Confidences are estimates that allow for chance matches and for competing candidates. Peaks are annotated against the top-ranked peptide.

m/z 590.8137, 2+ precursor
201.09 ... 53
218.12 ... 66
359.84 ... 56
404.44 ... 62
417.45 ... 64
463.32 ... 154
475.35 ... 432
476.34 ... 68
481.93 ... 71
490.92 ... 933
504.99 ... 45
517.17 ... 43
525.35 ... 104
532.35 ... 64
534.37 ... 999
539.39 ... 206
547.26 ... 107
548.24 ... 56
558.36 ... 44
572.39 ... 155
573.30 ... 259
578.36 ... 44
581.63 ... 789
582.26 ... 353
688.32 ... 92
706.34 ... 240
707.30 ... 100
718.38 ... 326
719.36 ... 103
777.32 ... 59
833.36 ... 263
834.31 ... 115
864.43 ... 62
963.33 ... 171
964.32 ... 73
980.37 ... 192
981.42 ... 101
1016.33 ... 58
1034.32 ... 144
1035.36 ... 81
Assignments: y(2)+ = 218.12; y(7)++ = 359.84; y(4)+ = 404.44; y(8)++ = 417.45; b(4)+ = 463.32; y(5)+ = 475.35; y(5)+ isotope = 476.34; y(9)++ = 490.92; y(10)-H2O++ = 525.35; y(10)++ = 534.37; y(6)-H2O+ = 572.39; b(5)-H2O+ or y(6)-NH3+ = 573.30; parent-H2O++ = 581.63; b(6)-H2O+ = 688.32; b(6)+ = 706.34; b(6)+ isotope = 707.30; y(7)+ = 718.38; y(7)+ isotope = 719.36; b(7)+ = 777.32; y(8)+ = 833.36; y(8)+ isotope = 834.31; b(8)+ = 864.43; b(9)+ = 963.33; b(9)+ isotope = 964.32; y(9)+ = 980.37; y(9)+ isotope = 981.42; b(10)-H2O+ = 1016.33; b(10)+ = 1034.32; b(10)+ isotope = 1035.36
Top candidate: LSFDKDASVAK
Chance of being right: 0.99
Modifications: none | Elemental formula: C52H85N13O18 | Calculated mass: 1179.6136 Da | Precursor error: -0.6 ppm | Intensity explained: 85% | Bonds covered: 9 of 10 | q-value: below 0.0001 | Protein match: Transaldolase (BEMITA_LOCUS5308, A0A7S5HG88) | Order taken from the database: K5-D6

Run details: Source organism: Bemisia tabaci. Experimental condition: material: whole adult insects; medium: cotton seedlings. Peptides were produced with trypsin as the protease. The instrument was LTQ Orbitrap Velos. Fragments were measured at unit resolution, so match them within 0.5 m/z.